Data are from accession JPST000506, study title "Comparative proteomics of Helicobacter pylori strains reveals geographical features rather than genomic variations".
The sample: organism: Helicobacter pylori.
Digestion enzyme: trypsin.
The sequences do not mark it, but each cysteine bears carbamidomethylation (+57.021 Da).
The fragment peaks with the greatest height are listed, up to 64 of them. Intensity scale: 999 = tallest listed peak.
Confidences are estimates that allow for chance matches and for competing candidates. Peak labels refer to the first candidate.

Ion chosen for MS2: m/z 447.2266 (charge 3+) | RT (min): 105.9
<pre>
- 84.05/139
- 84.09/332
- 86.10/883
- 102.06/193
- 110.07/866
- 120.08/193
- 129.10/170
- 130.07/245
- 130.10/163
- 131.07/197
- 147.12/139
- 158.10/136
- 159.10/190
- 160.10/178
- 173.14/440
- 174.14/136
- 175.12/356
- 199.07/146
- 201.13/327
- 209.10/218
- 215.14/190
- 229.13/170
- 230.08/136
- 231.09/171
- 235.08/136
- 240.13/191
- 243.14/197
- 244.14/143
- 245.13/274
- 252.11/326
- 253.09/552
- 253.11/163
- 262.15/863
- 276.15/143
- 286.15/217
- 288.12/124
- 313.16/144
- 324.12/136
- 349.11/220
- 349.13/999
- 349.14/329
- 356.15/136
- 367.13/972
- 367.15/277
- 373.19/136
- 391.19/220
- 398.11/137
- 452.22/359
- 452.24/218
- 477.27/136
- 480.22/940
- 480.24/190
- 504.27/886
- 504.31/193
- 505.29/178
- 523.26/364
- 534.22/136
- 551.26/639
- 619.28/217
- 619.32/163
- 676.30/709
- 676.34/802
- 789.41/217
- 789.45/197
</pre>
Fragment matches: immonium H (110.07), y1 (175.12), b2-H2O (235.08), y2-H2O (244.14), y2-NH3 (245.13), b2 (253.09), y2 (262.15), b3-H2O (349.13), b3 (367.13), y3-H2O (373.19), y3 (391.19), a4 (452.22), b4 (480.22), y4 (504.27), a5 (523.26), b5 (551.26), y7 (789.41)
Best candidate: HDNLAIGDLESR [secure, 99%]
Mods: none
Calculated monoisotopic mass: 1338.6528 Da
Error: +3.9 ppm
Matched intensity: 45%
Backbone bonds with an ion: 8 of 11
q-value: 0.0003
Order not shown by the fragments: H1-D2, I6-D8